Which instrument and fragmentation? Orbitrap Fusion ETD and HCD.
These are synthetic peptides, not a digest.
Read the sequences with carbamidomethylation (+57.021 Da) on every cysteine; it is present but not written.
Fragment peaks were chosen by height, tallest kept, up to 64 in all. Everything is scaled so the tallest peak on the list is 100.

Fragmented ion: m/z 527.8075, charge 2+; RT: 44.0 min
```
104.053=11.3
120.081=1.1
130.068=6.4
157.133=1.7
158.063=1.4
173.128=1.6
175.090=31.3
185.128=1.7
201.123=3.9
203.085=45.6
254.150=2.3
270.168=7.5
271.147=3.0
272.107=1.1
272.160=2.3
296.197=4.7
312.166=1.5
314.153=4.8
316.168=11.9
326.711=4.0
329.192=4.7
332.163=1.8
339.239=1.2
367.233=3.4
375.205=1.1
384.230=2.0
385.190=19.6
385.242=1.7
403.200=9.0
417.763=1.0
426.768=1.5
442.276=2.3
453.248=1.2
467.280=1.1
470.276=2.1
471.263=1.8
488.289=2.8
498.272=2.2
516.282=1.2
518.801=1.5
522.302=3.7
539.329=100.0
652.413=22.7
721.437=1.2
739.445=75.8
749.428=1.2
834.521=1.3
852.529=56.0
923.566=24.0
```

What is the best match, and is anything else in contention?
MALSLPLGPR
Probability correct: 99%

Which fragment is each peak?
104.053 (immonium M) | 157.133 (internal AL-28) | 173.128 (internal LS-28) | 175.090 (a2) | 185.128 (internal AL) | 201.123 (internal LS) | 203.085 (b2) | 254.150 (internal ALS-18) | 270.168 (y5^2) | 272.160 (internal ALS) | 312.166 (y3-17) | 316.168 (b3) | 326.711 (y6^2) | 329.192 (y3) | 375.205 (a4) | 385.190 (b4-18) | 385.242 (internal ALSL) | 403.200 (b4) | 417.763 (y8-18^2) | 426.768 (y8^2) | 442.276 (y4) | 488.289 (a5) | 498.272 (b5-18) | 516.282 (b5) | 518.801 (precursor-18^2) | 522.302 (y5-17) | 539.329 (y5) | 652.413 (y6) | 721.437 (y7-18) | 739.445 (y7) | 834.521 (y8-18) | 852.529 (y8) | 923.566 (y9)

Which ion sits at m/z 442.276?
m/z 442.276 represents y4, namely the last 4 residues (LGPR), charge 1+.

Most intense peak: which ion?
The ion y5 gives the peak at m/z 539.329; it corresponds to the last 5 residues (PLGPR), charge 1+.

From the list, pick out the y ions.
y3, y4, y5, y6, y7, y8 and y9.

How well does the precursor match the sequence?
With a calculated m/z of 527.8075, the error comes to 0.0 ppm.